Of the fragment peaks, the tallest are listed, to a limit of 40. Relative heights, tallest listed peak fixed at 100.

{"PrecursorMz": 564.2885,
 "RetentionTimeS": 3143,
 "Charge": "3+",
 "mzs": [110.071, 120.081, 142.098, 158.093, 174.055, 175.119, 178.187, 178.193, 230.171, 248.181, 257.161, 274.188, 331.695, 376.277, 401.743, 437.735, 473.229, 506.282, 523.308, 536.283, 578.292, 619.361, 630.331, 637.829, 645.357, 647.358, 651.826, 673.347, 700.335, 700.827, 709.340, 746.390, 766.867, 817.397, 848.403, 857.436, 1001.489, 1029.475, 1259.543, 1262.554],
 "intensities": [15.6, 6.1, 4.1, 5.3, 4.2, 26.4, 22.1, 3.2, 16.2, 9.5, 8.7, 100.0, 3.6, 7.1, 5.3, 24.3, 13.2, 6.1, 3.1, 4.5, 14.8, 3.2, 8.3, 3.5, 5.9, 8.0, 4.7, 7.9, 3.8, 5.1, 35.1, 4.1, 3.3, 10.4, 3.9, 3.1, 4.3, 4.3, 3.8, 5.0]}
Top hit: [+229.1629]-FERPDGSHFDVR
Certainty: very high
Other contenders: n/a
Share of listed intensity explained: 73%
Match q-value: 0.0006
Species: Homo sapiens
What each peak is:
y1 +R	175.119
y2 +V	274.188
y4 +FD	536.283
y5 +H	673.347
y7 +GS	817.397
y9 +PD	1029.475
b2 +[+229.1629]-FE	506.282
b3++ +R	331.695
b5++ +PD	437.735
b8++ +GSH	578.292
b9++ +F	651.826
b10++ +D	709.340
y1-NH3	158.093
y2-NH3	257.161
b3-NH3	645.357
b5-NH3	857.436
b7-NH3	1001.489
b10-H2O++	700.335
b10-NH3++	700.827
imm H	110.071
imm F	120.081
cleaved tag	230.171

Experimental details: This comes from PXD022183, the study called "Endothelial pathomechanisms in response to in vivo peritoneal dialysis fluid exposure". The biological material was derived from Homo sapiens. Protein digestion was performed with trypsin. Which instrument and fragmentation? Q Exactive and HCD.